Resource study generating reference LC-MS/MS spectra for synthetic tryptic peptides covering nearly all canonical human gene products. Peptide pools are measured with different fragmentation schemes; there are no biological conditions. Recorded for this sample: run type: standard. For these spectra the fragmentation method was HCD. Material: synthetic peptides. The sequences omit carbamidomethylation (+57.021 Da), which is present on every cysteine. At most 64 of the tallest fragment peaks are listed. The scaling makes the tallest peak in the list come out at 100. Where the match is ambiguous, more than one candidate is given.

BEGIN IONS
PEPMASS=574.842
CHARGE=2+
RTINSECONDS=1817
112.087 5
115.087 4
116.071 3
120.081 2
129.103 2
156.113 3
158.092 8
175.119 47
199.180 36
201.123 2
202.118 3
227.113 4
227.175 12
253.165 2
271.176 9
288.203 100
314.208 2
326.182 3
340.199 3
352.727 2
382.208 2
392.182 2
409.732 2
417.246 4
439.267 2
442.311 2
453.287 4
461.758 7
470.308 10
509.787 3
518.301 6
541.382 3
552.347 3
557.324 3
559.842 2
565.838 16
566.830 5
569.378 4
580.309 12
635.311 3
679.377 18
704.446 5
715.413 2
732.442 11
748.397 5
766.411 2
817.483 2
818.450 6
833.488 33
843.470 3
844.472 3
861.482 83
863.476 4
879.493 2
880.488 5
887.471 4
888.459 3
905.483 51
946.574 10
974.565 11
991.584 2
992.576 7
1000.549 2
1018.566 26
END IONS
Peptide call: ILSRVYELR, 99%
Modified residues: none
Molecular formula: C52H89N15O14
Monoisotopic mass: 1147.6713 Da
Share of listed intensity explained: 86%
Bond coverage: 8 of 8
Peak identities: [(112.087, "imm(R-NH3)"), (158.092, "y1-NH3"), (175.119, "y1"), (199.180, "a2"), (201.123, "internal LS"), (227.175, "b2"), (271.176, "y2-NH3"), (288.203, "y2"), (314.208, "b3"), (392.182, "internal VYE"), (409.732, "y6-NH3^2"), (417.246, "y3"), (442.311, "a4"), (461.758, "y7^2"), (470.308, "b4"), (509.787, "y8-NH3^2"), (518.301, "y8^2"), (541.382, "a5"), (552.347, "b5-NH3"), (565.838, "prec-H2O^2"), (569.378, "b5"), (580.309, "y4"), (679.377, "y5"), (704.446, "a6"), (715.413, "b6-NH3"), (732.442, "b6"), (818.450, "y6-NH3"), (833.488, "a7"), (843.470, "b7-H2O"), (861.482, "b7"), (905.483, "y7-NH3"), (946.574, "a8"), (974.565, "b8"), (1018.566, "y8-NH3")]